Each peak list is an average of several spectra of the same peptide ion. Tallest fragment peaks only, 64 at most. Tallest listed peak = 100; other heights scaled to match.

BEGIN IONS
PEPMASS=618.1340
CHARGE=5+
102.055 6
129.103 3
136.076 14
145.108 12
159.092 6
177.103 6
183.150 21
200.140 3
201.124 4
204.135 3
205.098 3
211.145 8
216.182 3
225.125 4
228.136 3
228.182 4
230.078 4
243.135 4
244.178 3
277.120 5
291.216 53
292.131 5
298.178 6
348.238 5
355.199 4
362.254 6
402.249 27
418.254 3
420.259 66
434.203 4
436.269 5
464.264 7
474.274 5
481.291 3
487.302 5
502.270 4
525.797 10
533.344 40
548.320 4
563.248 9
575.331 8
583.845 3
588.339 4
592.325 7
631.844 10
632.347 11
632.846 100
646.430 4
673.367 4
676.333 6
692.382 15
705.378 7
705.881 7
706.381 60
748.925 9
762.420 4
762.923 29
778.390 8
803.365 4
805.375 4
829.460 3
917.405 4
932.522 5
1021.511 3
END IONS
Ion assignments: 291.216 (y1), 420.259 (y2), 533.344 (y3), 646.430 (y4), 932.522 (y7), 244.178 (b1), 464.264 (b3), 592.325 (b4), 778.390 (b6), 525.797 (b7(2+)), 575.331 (b8(2+)), 632.846 (b9(2+)), 706.381 (b10(2+)), 762.923 (b11(2+)), 402.249 (y2-H2O), 829.460 (y14-H2O(2+)), 216.182 (a1), 436.269 (a3), 177.103 (int(GF-CO)), 183.150 (int(IP-CO)), 200.140 (int(NL-CO)), 201.124 (int(IS)), 205.098 (int(GF)), 211.145 (int(IP)), 225.125 (int(IE-H2O)), 228.136 (int(NL)), 230.078 (int(DN)), 243.135 (int(IE)), 277.120 (int(FE)), 292.131 (int(YQ)), 298.178 (int(PIS)), 355.199 (int(PISG)), 487.302 (int(DK(+144.10)V)), 502.270 (int(PISGF)), 102.055 (immonium E), 136.076 (immonium Y), 145.108 (cleaved tag)
Sequence: (+144.10)-VGYQADK(+144.10)VDFIPISGFEGDNLIEK(+144.10)
Certainty: 0.99
Mods: an iTRAQ 4-plex tag on the N-terminus, an iTRAQ 4-plex tag on K7 and an iTRAQ 4-plex tag on K24
Formula: C133[13C]9H220N31[15N]3O42
Calculated mass: 3085.6337 Da
Matched intensity: 79%
Backbone bonds with an ion: 14 of 23
Order taken from the database: G2-Y3, A5-D6, P12-E17, G18-N20

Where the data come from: The origin of the sample is Plasmodium falciparum. Fragmentation was done with HCD.